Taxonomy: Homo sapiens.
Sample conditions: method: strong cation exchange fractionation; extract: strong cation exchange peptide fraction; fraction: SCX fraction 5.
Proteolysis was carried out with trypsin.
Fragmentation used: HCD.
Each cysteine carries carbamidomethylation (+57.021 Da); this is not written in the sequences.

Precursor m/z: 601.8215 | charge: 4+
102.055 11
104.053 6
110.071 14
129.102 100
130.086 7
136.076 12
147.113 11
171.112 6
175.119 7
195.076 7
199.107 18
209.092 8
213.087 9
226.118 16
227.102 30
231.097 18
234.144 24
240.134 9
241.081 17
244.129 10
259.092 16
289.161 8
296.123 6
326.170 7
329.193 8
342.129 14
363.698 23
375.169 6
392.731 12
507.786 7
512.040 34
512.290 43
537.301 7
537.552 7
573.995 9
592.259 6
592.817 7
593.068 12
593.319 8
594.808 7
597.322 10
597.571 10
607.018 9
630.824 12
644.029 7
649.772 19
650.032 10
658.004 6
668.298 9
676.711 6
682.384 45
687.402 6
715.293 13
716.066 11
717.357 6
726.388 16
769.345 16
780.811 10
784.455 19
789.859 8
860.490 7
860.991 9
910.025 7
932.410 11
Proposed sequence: EETPEVTKVNHVEKPPKVESK (probable, 90%)
Modified residues: none; Chemical formula: C105H174N28O36; Theoretical neutral mass: 2403.2646 Da; Mass error: -3.2 ppm; Intensity explained: 57%; Source protein: Microtubule-associated protein 1B (MAP1B, P46821); Protein's organism: Homo sapiens; Neutral mass: 2403.257 Da; Residues whose order the peaks leave open: T7-K14, P16-E19
Peak assignments:
a(1) 102.06
immonium H 110.07
y(1)-H2O 129.10
y(1)-NH3 130.09
y(1) 147.11
a(2) 231.10
y(2) 234.14
b(2)-H2O 241.08
b(2) 259.09
int. PEV 326.17
b(3)-H2O 342.13
y(7) 2+ 392.73
y(18) 4+ 512.04
y(9)-H2O 2+ 512.29
y(19) 4+ 537.30
y(19) 4+ 13C 537.55
y(15) 3+ 574.00
prec-H2O 4+ 597.32
prec-NH3 4+ 597.57
y(16) 3+ 607.02
y(17) 3+ 650.03
y(18) 3+ 682.38
y(6) 687.40
y(19) 3+ 716.07
y(7) 784.46
y(15) 2+ 860.49
y(15) 2+ 13C 860.99
y(16) 2+ 910.03